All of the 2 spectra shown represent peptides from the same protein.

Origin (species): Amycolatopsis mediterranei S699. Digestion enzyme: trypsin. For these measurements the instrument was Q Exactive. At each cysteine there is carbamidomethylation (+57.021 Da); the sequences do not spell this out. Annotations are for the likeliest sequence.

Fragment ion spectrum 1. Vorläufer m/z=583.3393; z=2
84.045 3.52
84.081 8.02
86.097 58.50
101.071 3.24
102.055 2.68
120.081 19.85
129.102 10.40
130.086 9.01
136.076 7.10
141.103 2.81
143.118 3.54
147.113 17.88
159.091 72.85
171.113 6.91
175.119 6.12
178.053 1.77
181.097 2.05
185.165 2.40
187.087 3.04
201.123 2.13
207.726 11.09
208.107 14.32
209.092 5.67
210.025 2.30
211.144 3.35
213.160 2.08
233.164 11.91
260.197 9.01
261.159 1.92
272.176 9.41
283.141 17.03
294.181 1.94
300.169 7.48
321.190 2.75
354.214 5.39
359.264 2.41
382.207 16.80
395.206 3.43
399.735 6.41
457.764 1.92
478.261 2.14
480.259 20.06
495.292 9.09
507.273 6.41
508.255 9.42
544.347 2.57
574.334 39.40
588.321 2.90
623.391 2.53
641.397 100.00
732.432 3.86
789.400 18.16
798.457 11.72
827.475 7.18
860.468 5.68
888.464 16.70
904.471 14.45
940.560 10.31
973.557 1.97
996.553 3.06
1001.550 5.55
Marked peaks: 147.113 y1 +K, 260.197 y2 +I, 359.264 y3 +V, 544.347 y5 +GQ, 641.397 y6 +P, 827.475 y7 +W, 940.560 y8 +L, 129.102 y1-H2O, 130.086 y1-NH3, 208.107 b2-H2O, 209.092 b2-NH3, 321.190 b3-H2O, 507.273 b4-H2O, 508.255 b4-NH3, 789.400 b7-H2O, 888.464 b8-H2O, 1001.550 b9-H2O, 101.071 a1, 574.334 parent-H2O^2+, 185.165 internal VI-CO, 211.144 internal PL, 213.160 internal VI, 272.176 internal LW-CO, 283.141 internal PGQ, 300.169 internal LW, 382.207 internal PGQV, 495.292 internal PGQVI, 84.045 Imm-Q-NH3, 84.081 Imm-K-NH3, 86.097 Imm-L/I, 159.091 Imm-W
Potential peptides:
1. QPLWPGQVIK | high, 99%

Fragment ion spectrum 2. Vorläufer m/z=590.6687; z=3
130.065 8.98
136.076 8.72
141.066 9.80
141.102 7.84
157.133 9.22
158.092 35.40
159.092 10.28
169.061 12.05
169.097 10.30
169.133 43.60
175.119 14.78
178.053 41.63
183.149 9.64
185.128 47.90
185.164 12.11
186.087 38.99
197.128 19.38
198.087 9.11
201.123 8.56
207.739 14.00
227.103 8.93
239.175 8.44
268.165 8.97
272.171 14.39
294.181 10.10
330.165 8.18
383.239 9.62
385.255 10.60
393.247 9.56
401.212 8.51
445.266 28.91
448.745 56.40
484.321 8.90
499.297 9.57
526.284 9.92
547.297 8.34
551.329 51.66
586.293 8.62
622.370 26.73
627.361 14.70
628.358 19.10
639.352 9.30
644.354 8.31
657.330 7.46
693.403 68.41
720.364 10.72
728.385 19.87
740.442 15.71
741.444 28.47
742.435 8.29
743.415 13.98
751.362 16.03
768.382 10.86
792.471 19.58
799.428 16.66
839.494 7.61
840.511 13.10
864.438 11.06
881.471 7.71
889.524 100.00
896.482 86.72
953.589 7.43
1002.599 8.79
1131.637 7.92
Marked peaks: 383.239 y3 +HVK, 551.329 y5 +PA, 622.370 y6 +A, 693.403 y7 +A, 792.471 y8 +V, 889.524 y9 +P, 445.266 y9^2+, 1002.599 y10 +L, 186.087 b2 +NA, 768.382 b8, 881.471 b9 +L, 169.061 b2-NH3, 751.362 b8-NH3, 864.438 b9-NH3, 158.092 a2, 268.165 internal PVA, 330.165 internal TVE, 526.284 internal PVTVE
Potential peptides:
1. NAGPVTVELPVAAPAHVK | high, 99%
Likely co-fragmented peptide: LAVPADEVPLR (2+), giving 175.119 y1, 185.128 b2, 385.255 y3, 484.321 y4, 799.428 y7, 896.482 y8

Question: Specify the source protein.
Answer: Lipoprotein (RAM_44530, A0A9R0P6P3).

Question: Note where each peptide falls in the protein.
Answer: QPLWPGQVIK (188-197), NAGPVTVELPVAAPAHVK (204-221).

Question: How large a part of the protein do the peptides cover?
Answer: Coverage = 28/222 residues = 13%.